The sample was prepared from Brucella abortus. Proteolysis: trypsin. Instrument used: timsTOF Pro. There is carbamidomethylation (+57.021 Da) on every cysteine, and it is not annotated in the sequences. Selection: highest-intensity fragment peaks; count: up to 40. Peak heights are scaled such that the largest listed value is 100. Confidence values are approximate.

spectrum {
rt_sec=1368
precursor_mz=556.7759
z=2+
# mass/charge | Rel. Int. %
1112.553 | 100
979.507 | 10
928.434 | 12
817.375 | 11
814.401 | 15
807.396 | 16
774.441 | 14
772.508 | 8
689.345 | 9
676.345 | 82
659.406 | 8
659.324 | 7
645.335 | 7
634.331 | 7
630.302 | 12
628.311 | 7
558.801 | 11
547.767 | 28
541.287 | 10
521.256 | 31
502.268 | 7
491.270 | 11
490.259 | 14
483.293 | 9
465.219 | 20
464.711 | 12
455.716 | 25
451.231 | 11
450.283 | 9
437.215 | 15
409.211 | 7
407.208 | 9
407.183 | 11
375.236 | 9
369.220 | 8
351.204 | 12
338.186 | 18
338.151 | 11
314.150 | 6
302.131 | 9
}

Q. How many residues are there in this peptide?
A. The peptide is 9 residues long.

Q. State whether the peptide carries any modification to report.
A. Modifications to report: none.

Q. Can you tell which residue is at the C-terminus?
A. Arginine, symbol R.

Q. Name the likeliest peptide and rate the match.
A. ALDHWDVTR
Reliability: 99%
Other candidates: n/a

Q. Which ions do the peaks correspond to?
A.
y3: 375.236
y6^2: 407.208
b4: 437.215
y7-H2O^2: 455.716
y7^2: 464.711
y4: 490.259
y8^2: 521.256
prec-H2O^2: 547.767
y5-NH3: 659.324
y5: 676.345
y7: 928.434
prec: 1112.553

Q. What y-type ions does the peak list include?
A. y3, y4, y5, y6, y7 and y8.

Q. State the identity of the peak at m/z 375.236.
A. Identity of m/z 375.236: y3 - the last 3 residues (VTR), charge 1+.

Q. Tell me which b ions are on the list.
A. b4.

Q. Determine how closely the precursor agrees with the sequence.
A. The theoretical m/z is 556.7778, which gives an error of -3.4 ppm.